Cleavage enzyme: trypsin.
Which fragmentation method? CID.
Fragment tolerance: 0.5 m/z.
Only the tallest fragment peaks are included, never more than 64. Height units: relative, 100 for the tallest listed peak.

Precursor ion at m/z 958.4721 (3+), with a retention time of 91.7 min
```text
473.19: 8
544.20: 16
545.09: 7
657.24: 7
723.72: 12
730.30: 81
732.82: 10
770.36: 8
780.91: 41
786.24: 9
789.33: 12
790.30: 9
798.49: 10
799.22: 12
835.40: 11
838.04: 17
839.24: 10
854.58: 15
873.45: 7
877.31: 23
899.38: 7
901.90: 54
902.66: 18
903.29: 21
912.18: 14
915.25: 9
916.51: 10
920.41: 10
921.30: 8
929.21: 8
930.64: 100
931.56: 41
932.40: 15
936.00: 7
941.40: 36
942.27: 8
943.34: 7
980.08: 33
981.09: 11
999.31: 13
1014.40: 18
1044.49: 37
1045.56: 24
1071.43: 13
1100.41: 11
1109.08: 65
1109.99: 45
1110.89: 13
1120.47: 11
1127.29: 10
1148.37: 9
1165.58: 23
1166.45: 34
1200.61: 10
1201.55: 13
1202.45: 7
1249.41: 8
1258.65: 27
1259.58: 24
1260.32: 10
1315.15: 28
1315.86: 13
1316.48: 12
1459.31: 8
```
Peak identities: b4 (473.19), b5 (544.20), b5 isotope (545.09), b6 (657.24), b7 (786.24), y7-NH3 (789.33), y16++ (873.45), y25+++ (877.31), y17++ (901.90), y18++ (930.64), y19++ (980.08), b9 (1014.40), y20++ (1044.49), b10 (1071.43), y21++ (1109.08), b22++ (1127.29), y22++ (1165.58), y23++ (1201.55), b24++ (1249.41), y24++ (1258.65)
Best candidate: MIIDAIEEVGGIFVVTADHGNAEDMVK
Confidence: 90%
Modifications: none
Chemical formula: C125H201N31O42S2
Monoisotopic mass: 2872.3987 Da
Share of listed intensity explained: 40%
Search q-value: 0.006